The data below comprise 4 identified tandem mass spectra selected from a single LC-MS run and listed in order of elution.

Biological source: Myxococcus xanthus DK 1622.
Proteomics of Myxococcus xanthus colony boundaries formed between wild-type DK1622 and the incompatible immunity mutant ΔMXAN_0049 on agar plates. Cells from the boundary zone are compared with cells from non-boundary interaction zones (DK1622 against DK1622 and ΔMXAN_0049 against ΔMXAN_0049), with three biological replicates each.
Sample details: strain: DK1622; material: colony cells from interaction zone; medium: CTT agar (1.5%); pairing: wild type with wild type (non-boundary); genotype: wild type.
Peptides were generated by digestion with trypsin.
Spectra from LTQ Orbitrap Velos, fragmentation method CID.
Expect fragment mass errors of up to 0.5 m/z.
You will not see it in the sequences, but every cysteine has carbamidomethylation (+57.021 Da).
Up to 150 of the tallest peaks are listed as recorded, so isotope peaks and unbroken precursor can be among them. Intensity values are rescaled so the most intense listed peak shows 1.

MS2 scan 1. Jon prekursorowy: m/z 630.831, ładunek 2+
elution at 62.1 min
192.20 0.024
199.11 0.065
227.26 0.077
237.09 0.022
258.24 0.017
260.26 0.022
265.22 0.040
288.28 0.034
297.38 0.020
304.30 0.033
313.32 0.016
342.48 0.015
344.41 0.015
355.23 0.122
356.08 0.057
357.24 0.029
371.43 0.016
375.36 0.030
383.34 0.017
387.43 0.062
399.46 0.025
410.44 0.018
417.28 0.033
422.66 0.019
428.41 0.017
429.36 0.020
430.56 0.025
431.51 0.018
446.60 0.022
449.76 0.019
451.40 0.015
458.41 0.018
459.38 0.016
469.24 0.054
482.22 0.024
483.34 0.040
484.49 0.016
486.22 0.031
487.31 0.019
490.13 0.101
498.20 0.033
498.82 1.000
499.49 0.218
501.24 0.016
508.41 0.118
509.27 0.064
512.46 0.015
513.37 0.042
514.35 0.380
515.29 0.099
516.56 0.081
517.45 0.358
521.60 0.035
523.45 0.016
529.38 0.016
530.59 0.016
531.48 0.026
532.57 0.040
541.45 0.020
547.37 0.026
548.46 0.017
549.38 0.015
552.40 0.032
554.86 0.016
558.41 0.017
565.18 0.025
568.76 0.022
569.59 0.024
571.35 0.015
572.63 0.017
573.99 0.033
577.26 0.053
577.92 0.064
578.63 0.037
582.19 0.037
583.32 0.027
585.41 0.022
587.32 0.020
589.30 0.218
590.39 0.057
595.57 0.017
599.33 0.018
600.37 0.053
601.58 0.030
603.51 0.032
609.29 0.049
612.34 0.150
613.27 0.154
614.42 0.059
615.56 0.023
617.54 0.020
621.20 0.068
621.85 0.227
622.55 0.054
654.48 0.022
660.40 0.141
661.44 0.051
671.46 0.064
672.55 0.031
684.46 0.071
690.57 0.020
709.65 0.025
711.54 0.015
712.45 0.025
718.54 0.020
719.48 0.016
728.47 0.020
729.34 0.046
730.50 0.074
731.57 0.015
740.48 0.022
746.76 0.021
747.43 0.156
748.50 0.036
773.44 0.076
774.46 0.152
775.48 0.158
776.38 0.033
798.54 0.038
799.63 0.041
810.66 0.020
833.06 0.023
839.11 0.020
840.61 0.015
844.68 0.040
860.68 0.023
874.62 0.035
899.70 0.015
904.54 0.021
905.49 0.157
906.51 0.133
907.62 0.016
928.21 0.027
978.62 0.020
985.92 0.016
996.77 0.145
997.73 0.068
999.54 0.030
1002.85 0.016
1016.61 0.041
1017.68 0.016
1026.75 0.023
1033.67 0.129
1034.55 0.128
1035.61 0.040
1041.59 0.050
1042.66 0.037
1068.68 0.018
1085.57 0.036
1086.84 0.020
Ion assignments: [(237.09, "a2"), (265.22, "b2"), (288.28, "y2"), (417.28, "y3"), (498.82, "y9 2+"), (514.35, "y4"), (515.29, "y4 iso1"), (577.26, "b5"), (621.85, "prec-H2O 2+"), (684.46, "y6"), (729.34, "b7-H2O"), (747.43, "b7"), (748.50, "b7 iso1"), (798.54, "y7"), (996.77, "y9"), (997.73, "y9 iso1")]
First choice: YTPTNGIPELR
Conf.: almost certain

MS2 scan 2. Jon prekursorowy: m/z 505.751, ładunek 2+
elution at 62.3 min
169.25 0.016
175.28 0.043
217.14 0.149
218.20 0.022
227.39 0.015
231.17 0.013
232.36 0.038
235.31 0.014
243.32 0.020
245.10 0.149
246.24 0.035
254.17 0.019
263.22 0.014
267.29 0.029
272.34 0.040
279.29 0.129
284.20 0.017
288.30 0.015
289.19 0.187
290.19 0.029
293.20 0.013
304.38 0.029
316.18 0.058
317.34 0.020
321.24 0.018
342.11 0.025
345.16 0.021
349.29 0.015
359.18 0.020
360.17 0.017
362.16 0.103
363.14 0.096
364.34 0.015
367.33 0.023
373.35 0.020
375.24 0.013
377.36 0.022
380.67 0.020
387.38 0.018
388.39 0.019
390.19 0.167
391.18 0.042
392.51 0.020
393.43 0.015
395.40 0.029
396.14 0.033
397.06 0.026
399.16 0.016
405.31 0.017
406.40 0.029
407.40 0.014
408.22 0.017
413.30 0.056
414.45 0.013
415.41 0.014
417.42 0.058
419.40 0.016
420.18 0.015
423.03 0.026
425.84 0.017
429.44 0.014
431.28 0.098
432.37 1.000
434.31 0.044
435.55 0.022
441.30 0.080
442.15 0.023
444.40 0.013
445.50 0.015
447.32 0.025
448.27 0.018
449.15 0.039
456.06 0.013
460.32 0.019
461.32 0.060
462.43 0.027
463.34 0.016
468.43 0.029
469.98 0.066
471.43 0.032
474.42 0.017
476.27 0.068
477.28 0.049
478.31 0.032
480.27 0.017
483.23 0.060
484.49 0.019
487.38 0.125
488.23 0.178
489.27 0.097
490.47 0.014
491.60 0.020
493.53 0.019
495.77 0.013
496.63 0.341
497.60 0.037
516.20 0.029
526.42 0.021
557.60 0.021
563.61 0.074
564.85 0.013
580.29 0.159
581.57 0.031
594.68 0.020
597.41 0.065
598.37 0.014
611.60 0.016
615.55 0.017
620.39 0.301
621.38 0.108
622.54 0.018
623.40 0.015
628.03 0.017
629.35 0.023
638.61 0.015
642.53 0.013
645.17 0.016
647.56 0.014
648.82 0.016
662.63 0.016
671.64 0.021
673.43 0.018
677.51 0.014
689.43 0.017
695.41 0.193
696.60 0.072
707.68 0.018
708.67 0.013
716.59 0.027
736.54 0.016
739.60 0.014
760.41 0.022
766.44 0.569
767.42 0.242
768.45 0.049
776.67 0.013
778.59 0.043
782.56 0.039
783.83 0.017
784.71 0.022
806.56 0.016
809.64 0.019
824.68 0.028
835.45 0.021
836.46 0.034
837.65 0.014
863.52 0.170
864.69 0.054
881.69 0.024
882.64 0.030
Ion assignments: [(175.28, "y1"), (217.14, "a2"), (245.10, "b2"), (316.18, "b3"), (413.30, "b4-H2O"), (414.45, "b4-H2O iso1"), (417.42, "y3"), (431.28, "b4"), (432.37, "y7 2+"), (496.63, "prec-H2O 2+"), (580.29, "y4"), (695.41, "y5"), (696.60, "y5 iso1"), (766.44, "y6"), (767.42, "y6 iso1"), (836.46, "b7"), (837.65, "b7 iso1"), (863.52, "y7"), (864.69, "y7 iso1")]
First choice: FPADYLER
Conf.: almost certain

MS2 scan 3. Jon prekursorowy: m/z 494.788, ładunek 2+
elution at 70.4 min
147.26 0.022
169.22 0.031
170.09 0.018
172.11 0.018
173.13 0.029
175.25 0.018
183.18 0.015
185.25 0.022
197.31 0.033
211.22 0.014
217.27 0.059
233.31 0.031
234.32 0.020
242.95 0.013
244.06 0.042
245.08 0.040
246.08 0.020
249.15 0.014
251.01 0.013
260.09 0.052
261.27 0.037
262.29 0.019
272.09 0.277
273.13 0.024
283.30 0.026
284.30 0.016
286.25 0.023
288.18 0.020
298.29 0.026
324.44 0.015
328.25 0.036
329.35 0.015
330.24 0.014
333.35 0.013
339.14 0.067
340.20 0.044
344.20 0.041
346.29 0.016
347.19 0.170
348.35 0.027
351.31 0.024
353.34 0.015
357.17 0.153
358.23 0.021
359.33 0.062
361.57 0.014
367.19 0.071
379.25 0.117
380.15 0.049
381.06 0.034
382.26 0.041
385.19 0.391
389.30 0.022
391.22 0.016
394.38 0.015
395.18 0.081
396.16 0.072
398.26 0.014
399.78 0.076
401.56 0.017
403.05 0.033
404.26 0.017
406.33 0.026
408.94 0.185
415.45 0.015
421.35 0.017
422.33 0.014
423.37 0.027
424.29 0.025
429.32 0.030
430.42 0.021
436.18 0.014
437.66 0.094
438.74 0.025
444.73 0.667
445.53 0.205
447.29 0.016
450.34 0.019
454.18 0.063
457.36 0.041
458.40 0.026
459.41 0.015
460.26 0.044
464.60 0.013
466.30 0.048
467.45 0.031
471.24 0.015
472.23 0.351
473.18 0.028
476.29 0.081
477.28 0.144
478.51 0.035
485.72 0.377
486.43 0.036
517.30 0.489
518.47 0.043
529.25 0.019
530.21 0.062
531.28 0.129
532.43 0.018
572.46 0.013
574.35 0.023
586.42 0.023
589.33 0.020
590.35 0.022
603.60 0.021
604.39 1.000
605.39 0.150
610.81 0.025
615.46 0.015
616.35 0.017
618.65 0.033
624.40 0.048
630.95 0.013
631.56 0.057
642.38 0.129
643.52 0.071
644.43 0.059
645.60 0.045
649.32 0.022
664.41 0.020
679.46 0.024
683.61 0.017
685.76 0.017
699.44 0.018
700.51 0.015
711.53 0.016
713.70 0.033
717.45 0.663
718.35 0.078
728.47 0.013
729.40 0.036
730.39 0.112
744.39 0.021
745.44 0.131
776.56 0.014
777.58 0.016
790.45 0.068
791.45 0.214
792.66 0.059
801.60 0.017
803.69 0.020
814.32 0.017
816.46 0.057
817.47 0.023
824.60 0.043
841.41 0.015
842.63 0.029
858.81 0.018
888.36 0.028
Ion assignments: [(173.13, "b2"), (260.09, "y2"), (272.09, "b3"), (347.19, "y3"), (357.17, "a4"), (367.19, "b4-H2O"), (385.19, "b4"), (408.94, "y8 2+"), (454.18, "b5-H2O"), (460.26, "y4"), (472.23, "b5"), (473.18, "b5 iso1"), (485.72, "prec-H2O 2+"), (517.30, "y5"), (518.47, "y5 iso1"), (604.39, "y6"), (605.39, "y6 iso1"), (624.40, "b7-H2O"), (642.38, "b7"), (643.52, "b7 iso1"), (717.45, "y7"), (718.35, "y7 iso1"), (729.40, "b8"), (816.46, "y8"), (817.47, "y8 iso1")]
First choice: GDVLSGLSIK
Conf.: almost certain

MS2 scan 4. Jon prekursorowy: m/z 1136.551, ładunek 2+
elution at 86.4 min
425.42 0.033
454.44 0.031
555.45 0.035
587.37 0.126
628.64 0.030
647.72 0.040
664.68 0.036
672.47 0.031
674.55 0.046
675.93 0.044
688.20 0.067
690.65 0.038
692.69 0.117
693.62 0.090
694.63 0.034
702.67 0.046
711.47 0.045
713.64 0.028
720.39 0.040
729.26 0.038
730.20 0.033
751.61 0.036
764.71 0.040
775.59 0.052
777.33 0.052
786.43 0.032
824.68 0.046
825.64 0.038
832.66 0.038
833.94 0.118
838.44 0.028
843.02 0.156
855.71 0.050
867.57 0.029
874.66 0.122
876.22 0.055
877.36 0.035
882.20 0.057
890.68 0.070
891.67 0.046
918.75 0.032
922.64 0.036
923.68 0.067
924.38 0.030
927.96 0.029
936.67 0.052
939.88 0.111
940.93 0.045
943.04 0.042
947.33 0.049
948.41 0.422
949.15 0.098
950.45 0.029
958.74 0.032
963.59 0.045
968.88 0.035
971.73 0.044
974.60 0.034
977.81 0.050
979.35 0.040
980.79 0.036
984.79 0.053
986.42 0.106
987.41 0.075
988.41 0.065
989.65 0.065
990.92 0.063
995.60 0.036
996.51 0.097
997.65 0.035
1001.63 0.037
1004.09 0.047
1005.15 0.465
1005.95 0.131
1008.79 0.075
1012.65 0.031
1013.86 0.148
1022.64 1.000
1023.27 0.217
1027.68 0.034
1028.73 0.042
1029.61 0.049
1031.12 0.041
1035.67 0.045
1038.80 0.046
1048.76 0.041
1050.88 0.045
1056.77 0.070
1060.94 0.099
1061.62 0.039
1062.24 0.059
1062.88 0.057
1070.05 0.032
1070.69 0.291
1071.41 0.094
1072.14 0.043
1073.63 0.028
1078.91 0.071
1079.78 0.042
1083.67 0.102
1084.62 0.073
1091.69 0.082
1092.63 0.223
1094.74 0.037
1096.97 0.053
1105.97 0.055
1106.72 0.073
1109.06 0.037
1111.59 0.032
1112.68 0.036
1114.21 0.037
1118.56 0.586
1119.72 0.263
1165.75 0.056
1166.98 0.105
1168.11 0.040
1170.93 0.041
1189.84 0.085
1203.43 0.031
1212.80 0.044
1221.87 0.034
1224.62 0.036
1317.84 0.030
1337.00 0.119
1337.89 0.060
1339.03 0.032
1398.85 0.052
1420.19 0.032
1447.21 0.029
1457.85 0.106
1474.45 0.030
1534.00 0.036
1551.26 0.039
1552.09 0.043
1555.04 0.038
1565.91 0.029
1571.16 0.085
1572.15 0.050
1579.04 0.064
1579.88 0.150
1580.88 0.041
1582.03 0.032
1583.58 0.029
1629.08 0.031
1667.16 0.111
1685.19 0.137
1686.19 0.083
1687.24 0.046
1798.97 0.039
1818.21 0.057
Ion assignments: [(587.37, "y5"), (674.55, "a7"), (843.02, "y16 2+"), (874.66, "y8"), (918.75, "b9-H2O"), (936.67, "b9"), (971.73, "y9-H2O"), (989.65, "y9"), (1013.86, "y19-H2O 2+"), (1022.64, "y19 2+"), (1060.94, "y10"), (1071.41, "y20-H2O 2+"), (1083.67, "b10"), (1084.62, "b10 iso1"), (1189.84, "y11"), (1212.80, "b11"), (1337.00, "y12"), (1337.89, "y12 iso1"), (1398.85, "b13"), (1571.16, "y14"), (1572.15, "y14 iso1"), (1667.16, "y16-H2O"), (1685.19, "y16"), (1686.19, "y16 iso1"), (1798.97, "b17")]
First choice: IDPFDGGPHFEADTADISLVR
Conf.: almost certain